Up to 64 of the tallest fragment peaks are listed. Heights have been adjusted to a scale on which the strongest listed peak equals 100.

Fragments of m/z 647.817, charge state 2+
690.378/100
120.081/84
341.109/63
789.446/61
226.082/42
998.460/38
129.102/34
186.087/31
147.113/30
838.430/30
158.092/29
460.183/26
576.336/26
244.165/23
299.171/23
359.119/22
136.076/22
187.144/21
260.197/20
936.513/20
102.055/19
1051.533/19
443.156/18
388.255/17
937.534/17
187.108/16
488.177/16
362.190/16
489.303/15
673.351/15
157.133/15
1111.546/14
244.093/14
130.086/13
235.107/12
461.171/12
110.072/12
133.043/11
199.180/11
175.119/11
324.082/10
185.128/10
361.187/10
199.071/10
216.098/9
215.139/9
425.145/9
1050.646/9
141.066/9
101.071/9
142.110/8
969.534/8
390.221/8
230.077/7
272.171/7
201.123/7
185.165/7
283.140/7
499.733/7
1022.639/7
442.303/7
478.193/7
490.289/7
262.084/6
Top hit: ENDFVNSTGALK (confidence 0.99)
Modifications: none; Theoretical neutral mass: 1293.6201 Da; Share of listed intensity explained: 56%; Bond coverage: 9 of 11; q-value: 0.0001
Peak annotations:
- 147.11: y1
- 260.20: y2
- 388.26: y4
- 489.30: y5
- 576.34: y6
- 690.38: y7
- 789.45: y8
- 936.51: y9
- 1051.53: y10
- 244.09: b2
- 359.12: b3
- 129.10: y1-H2O
- 130.09: y1-NH3
- 673.35: y7-NH3
- 226.08: b2-H2O
- 341.11: b3-H2O
- 488.18: b4-H2O
- 102.06: a1
- 216.10: a2
- 157.13: int. AL-CO
- 185.13: int. AL
- 230.08: int. ND
- 361.19: int. FVN
- 120.08: imm F

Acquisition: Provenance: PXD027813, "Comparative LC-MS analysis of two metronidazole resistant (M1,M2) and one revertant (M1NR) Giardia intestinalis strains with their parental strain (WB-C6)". This one is from Giardia lamblia ATCC 50803. Digestion was done with trypsin. Mass spectrometer: Q Exactive Plus. Fragmentation method: HCD.